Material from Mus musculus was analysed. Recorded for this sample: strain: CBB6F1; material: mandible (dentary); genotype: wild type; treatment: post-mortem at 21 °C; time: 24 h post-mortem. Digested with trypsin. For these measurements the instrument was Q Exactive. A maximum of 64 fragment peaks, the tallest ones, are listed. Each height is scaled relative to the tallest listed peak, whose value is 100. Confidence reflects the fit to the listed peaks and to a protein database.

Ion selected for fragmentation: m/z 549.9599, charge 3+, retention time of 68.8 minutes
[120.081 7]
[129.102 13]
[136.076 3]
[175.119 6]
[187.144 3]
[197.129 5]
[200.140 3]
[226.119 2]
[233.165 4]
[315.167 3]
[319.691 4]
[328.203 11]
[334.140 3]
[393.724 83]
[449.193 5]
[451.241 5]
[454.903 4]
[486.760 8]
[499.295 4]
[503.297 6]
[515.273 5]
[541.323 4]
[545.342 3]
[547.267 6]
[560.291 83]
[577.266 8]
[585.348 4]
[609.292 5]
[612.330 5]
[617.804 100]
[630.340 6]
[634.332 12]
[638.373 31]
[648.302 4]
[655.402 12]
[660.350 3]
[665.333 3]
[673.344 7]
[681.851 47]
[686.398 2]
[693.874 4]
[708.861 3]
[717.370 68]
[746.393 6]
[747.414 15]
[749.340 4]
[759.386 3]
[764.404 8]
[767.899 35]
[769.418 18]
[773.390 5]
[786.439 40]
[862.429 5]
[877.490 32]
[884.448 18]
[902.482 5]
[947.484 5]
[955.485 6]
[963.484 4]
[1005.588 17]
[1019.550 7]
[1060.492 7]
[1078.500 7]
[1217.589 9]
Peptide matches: {"LTAKDFADMPNLRR": "99%"}
Mods: none | Molecular formula: C71H118N22O21S | Mass error: +1.0 ppm | Cleavages seen: 10 of 13 | Protein match: Mimecan (Ogn, Q62000) | Location: 134-147 | Taxon: Mus musculus | Residues the ladder does not order: P10-R13
Annotation: 617.804 is y10++, 560.291 is y9++, 393.724 is y6++, 717.370 is y12++, 681.851 is y11++, 786.439 is y6, 767.899 is y13++, 638.373 is y5-NH3, 769.418 is y6-NH3, 884.448 is y7-NH3, 747.414 is b7, 655.402 is y5, 328.203 is y5++, 1217.589 is y10-NH3, 486.760 is y8++, 120.081 is Imm-F, 673.344 is y11-NH3++, 175.119 is y1, 955.485 is y8-NH3, 451.241 is y7++, 862.429 is b8, 197.129 is b2-H2O, 609.292 is y10-NH3++, 541.323 is y4-NH3, 319.691 is y5-NH3++, 454.903 is y11+++, 334.140 is internal DFA, 759.386 is y13-NH3++, 708.861 is y12-NH3++, 200.140 is internal AK, 187.144 is a2, 315.167 is internal AKD